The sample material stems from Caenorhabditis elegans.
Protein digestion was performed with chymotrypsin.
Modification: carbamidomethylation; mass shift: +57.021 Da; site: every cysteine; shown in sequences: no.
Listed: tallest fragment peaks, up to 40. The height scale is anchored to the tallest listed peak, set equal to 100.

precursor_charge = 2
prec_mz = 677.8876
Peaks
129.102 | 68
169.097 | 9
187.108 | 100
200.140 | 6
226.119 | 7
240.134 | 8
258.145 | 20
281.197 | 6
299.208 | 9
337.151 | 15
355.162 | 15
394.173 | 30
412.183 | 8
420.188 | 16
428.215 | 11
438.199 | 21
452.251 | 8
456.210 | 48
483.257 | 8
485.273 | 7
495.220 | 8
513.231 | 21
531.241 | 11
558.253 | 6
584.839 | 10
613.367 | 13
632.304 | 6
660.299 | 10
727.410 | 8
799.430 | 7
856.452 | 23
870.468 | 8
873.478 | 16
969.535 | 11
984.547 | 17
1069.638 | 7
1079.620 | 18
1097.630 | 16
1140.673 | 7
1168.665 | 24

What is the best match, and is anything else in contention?
#1 KAVSNINEKIAPA [almost certain]

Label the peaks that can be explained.
187.11 → y2
258.15 → y3
969.54 → y9
485.27 → y9++
200.14 → b2
299.21 → b3
613.37 → b6
727.41 → b7
856.45 → b8
984.55 → b9
1097.63 → b10
1168.67 → b11
584.84 → b11++
169.10 → y2-H2O
240.13 → y3-H2O
281.20 → b3-H2O
483.26 → b5-NH3
1079.62 → b10-H2O
1069.64 → a10
1140.67 → a11

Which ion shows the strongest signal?
The identity of the m/z 187.108 peak is y2: the last 2 residues (PA), charge 1+.

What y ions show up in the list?
y2, y3 and y9.